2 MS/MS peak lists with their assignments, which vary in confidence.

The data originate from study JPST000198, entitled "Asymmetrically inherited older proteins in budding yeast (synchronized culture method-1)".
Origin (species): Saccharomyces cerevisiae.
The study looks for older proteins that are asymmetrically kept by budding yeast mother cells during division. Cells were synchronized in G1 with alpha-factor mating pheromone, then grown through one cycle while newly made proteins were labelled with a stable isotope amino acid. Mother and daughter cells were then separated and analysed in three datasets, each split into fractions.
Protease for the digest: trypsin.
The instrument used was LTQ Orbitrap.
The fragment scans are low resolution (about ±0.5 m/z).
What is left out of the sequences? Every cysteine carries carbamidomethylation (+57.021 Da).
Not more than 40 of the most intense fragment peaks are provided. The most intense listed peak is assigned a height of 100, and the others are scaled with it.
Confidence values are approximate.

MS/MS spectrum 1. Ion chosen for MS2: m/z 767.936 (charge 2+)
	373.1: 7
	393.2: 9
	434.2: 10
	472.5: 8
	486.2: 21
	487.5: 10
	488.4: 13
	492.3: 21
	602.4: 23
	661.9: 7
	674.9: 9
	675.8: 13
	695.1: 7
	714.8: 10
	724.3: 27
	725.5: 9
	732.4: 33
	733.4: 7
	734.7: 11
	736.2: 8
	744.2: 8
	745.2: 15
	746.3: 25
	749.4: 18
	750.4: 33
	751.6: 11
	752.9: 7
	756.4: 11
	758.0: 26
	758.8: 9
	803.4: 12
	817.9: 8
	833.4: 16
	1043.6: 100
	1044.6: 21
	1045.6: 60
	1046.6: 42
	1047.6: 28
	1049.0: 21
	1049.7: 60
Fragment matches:
373.1: b4
486.2: b5
732.4: y13++
1049.7: y9
Putative IDs:
1. AIMGLPLTPYPVEK[Label:13C(6)] (confidence 0.35)
2. something unlisted (confidence 0.65)
Neutral mass: 1533.857 Da

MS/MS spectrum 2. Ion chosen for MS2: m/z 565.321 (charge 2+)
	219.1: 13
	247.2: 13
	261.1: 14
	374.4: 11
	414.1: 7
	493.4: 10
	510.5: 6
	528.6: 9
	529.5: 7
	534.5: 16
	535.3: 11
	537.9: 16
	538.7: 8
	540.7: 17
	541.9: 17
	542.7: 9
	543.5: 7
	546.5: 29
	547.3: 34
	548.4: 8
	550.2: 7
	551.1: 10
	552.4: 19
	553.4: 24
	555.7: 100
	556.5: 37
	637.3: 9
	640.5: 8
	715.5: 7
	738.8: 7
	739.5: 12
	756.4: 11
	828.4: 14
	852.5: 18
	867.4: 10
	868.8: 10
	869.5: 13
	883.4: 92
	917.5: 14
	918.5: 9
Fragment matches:
219.1: a2
247.2: b2
493.4: y4
637.3: b5
640.5: y5
883.4: y7
Putative IDs:
1. FVDQFLINK[Label:13C(6)] (confidence 0.35)
2. something unlisted (confidence 0.65)
Neutral mass: 1128.627 Da